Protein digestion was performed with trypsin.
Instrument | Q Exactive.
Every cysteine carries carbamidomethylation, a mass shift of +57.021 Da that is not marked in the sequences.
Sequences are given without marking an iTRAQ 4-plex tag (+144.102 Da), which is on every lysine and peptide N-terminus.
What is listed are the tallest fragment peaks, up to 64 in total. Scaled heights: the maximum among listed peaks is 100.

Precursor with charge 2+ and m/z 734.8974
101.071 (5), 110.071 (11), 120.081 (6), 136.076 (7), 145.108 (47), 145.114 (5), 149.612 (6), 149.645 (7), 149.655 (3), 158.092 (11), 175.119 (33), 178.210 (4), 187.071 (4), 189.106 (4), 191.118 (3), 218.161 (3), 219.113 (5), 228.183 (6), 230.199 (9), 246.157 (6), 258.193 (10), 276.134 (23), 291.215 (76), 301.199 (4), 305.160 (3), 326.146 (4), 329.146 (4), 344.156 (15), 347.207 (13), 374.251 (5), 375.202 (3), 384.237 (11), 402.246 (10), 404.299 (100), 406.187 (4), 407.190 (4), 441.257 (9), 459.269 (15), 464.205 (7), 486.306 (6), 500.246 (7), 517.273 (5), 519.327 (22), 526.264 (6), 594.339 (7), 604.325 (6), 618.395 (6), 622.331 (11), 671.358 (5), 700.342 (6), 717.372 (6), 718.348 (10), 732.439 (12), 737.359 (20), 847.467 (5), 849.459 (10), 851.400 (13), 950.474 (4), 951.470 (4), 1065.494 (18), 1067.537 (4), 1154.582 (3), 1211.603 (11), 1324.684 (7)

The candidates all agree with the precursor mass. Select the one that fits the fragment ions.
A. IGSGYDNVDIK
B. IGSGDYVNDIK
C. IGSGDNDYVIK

A, which is IGSGYDNVDIK.

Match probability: 0.99
Assigned peaks:
y(1)	291.215
y(2)	404.299
y(3)	519.327
y(4)	618.395
y(5)	732.439
y(6)	847.467
y(8)	1067.537
y(9)	1154.582
y(10)	1211.603
b(1)	258.193
b(3)	402.246
b(4)	459.269
b(5)	622.331
b(6)	737.359
b(7)	851.400
b(8)	950.474
b(9)	1065.494
b(3)-H2O	384.237
b(4)-H2O	441.257
b(5)-H2O	604.325
a(1)	230.199
a(3)	374.251
a(5)	594.339
int DNV	329.146
Imm-Y	136.076
cleaved tag	145.108
b(8) isotope	951.470